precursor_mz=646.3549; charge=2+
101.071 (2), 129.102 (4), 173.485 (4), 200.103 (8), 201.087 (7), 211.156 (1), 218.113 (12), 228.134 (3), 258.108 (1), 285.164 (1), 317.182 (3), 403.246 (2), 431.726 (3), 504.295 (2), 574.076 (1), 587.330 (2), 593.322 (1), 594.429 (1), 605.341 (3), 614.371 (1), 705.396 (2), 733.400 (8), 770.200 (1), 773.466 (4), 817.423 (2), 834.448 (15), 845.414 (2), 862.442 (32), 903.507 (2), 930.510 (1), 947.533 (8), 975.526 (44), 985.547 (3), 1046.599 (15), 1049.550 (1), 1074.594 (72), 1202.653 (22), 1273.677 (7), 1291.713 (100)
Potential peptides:
#1 RVFTTQELVQA | 99%
Mods: none
Calculated monoisotopic mass: 1290.6932 Da
Mass error: +1.6 ppm
From protein: Activator of 90 kDa heat shock protein ATPase homolog 1 (AHSA1, O95433)
Protein positions: 224-234
Taxon: Homo sapiens
Residues whose order the peaks leave open: R1-F3
Assigned peaks: 218.113 (y(2)+); 317.182 (y(3)+); 403.246 (b(3)+); 504.295 (b(4)+); 605.341 (b(5)+); 733.400 (b(6)+); 862.442 (b(7)+); 431.726 (b(7)++); 975.526 (b(8)+); 1074.594 (b(9)+); 1202.653 (b(10)+); 200.103 (y(2)-H2O+); 201.087 (y(2)-NH3+); 587.330 (b(5)-H2O+); 845.414 (b(7)-NH3+); 593.322 (b(10)-NH3++); 834.448 (a(7)+); 947.533 (a(8)+); 1046.599 (a(9)+); 228.134 (VQ internal); 258.108 (QE internal); 101.071 (immonium Q)

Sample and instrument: Sample: Homo sapiens. HLA-I complexes from SK-N-MC/HLA-A*02:01 cells were immunoprecipitated (bb7.2 then w6/32) and acid-eluted. Peptides were fractionated on monolithic C18 RP-HPLC into pools, then analysed label-free on an Orbitrap Fusion. Sample details: run type: fraction series; strain: SK-N-MC expressing HLA-A*02:01; material: cells; health: Ewing sarcoma; treatment: untreated; extract: HLA class I peptides (bb7.2 immunoprecipitation); fraction: 9. The peptides went into the measurement without being digested by a protease. Instrument | Orbitrap Fusion.